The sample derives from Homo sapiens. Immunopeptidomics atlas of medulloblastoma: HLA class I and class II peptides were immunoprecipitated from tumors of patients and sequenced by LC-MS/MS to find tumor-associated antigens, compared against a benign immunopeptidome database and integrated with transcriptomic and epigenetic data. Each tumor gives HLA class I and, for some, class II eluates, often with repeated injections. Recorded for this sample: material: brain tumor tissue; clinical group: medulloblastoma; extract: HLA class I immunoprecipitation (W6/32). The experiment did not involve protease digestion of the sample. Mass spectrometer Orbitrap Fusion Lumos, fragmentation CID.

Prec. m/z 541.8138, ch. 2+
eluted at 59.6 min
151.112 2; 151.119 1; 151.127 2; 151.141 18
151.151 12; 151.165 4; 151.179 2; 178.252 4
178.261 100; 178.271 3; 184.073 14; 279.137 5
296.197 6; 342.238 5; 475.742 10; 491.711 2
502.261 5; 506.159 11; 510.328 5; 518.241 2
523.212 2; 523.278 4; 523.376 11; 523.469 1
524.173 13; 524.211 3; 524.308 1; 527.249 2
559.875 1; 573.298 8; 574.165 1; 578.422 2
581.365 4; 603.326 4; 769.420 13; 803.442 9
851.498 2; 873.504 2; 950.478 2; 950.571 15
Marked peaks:
y5 502.261
y6 +A 573.298
y8 +PV 769.420
b5 510.328
b6 +A 581.365
b9 +GNV 851.498
b10 +V 950.571
b3-H2O 296.197
Candidates:
  VTLPVAGNVVN [firm]
Modifications: none | Elemental formula: C48H83N13O15 | Theoretical neutral mass: 1081.6132 Da | Explained intensity: 18% | Bond coverage: 5 of 10 | From protein: Nuclear transcription factor Y subunit alpha (NFYA, P23511) | Residues: 222-232 | Neutral mass: 1081.613 Da